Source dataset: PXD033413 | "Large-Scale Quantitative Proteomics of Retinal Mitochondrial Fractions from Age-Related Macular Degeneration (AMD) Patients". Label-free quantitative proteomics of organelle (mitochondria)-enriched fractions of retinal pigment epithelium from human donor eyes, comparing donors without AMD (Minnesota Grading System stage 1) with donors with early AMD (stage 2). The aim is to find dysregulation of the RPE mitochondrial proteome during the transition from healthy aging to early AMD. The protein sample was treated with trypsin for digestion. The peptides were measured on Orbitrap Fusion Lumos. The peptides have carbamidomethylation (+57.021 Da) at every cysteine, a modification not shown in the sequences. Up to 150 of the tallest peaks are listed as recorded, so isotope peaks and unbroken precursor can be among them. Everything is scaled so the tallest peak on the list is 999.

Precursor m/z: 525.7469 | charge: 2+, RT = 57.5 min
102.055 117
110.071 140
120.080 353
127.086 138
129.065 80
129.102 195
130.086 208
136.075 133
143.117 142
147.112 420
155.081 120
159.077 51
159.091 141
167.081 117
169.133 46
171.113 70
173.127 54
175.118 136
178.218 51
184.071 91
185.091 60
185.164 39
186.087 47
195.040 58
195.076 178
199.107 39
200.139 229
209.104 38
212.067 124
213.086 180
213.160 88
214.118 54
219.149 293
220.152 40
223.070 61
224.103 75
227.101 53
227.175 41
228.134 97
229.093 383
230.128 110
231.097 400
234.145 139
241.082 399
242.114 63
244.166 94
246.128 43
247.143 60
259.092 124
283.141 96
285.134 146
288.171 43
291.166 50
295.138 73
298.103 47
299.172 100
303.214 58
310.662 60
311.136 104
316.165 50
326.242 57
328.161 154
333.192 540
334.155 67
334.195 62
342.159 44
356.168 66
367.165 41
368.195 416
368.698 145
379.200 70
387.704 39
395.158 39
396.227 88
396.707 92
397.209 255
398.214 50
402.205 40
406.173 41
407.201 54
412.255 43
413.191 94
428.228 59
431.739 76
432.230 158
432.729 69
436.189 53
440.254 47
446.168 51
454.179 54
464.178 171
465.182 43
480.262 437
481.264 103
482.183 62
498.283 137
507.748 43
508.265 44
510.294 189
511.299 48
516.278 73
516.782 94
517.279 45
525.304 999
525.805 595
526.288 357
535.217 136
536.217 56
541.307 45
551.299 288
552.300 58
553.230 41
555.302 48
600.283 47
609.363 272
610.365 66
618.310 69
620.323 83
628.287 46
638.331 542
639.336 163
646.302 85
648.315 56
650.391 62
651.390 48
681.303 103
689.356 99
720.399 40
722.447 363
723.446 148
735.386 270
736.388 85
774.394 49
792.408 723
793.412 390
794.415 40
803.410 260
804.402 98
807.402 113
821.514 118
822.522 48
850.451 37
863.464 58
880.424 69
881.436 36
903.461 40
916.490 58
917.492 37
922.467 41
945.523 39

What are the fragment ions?
147.112 is y1 +K, 333.192 is y2 +W, 480.262 is y3 +F, 551.299 is y4 +A, 638.331 is y5 +S, 735.386 is y6 +P, 368.195 is y6^2, 792.408 is y7 +G, 396.707 is y7^2, 259.092 is b2 +EE, 129.102 is y1-18, 130.086 is y1-17, 316.165 is y2-17, 620.323 is y5-18, 310.662 is y5-18^2, 774.394 is y7-18, 387.704 is y7-18^2, 241.082 is b2-18, 298.103 is b3-18, 395.158 is b4-18, 553.230 is b6-18, 102.055 is a1, 231.097 is a2, 127.086 is internal GP-28, 155.081 is internal GP, 159.077 is internal SA, 167.081 is internal PS-18, 185.091 is internal PS, 224.103 is internal GPS-18, 242.114 is internal GPS, 334.155 is internal FW, 120.080 is Imm-F, 159.091 is Imm-W, 334.195 is y2 iso1, 368.698 is y6^2 iso1, 481.264 is y3 iso1, 552.300 is y4 iso1, 639.336 is y5 iso1, 736.388 is y6 iso1, 793.412 is y7 iso1, 794.415 is y7 iso2

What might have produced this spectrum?
EEGPSAFWK [99%]

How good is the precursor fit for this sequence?
Expected m/z 525.7482; deviation -2.4 ppm.